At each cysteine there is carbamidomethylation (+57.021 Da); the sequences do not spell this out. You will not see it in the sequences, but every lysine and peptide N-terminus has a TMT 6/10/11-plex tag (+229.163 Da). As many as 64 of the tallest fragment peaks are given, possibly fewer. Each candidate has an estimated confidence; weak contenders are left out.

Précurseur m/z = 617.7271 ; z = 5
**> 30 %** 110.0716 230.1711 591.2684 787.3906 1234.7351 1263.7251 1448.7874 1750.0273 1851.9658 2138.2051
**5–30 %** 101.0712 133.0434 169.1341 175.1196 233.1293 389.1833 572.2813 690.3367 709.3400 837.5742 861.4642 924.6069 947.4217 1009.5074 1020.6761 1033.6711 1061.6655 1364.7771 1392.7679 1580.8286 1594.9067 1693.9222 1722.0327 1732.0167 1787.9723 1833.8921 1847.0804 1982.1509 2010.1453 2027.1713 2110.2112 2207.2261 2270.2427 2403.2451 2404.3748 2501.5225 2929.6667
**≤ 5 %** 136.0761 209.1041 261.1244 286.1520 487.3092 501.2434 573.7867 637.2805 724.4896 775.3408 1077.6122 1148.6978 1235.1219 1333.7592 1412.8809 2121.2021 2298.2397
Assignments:
101.0712  imm. Q
110.0716  imm. H
133.0434  imm. C(cam)
136.0761  imm. Y
175.1196  y1
230.1711  whole tag
233.1293  internal PY-CO
261.1244  internal PY
286.1520  y2-NH3
389.1833  internal PYQ
487.3092  internal EK
591.2684  y4
690.3367  y5
724.4896  b2
787.3906  y6
837.5742  b3
924.6069  b4
947.4217  y7
1033.6711  a5
1061.6655  b5
1148.6978  b6
1263.7251  b7
1364.7771  a8
1392.7679  b8
1722.0327  a9
1732.0167  b9-H2O
1750.0273  b9
1847.0804  b10
1982.1509  a11
2010.1453  b11
2110.2112  a12
2138.2051  b12
2270.2427  a13
2298.2397  b13
Call: HKLSHSDEKPYQCPVCQQR (very high)
Modifications: only the fixed ones; Molecular formula: C124[13C]12H217N36[15N]3O38S2; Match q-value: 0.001; Protein's organism: Homo sapiens; Precursor neutral mass: 3083.599 Da

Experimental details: Species: Homo sapiens. Sample conditions: strain: iPSC line with NKX2-1 GFP and SFTPC tdTomato reporters; material: iPSC-derived alveolar epithelial type 2 cells; genotype: doxycycline-inducible KRAS G12D in AAVS1; extract: whole proteome; tmt mix: doxycycline vs vehicle. The digestion used trypsin. For these measurements the instrument was Q Exactive HF-X. Fragment peaks have been charge-reduced to 1+ wherever their charge could be determined.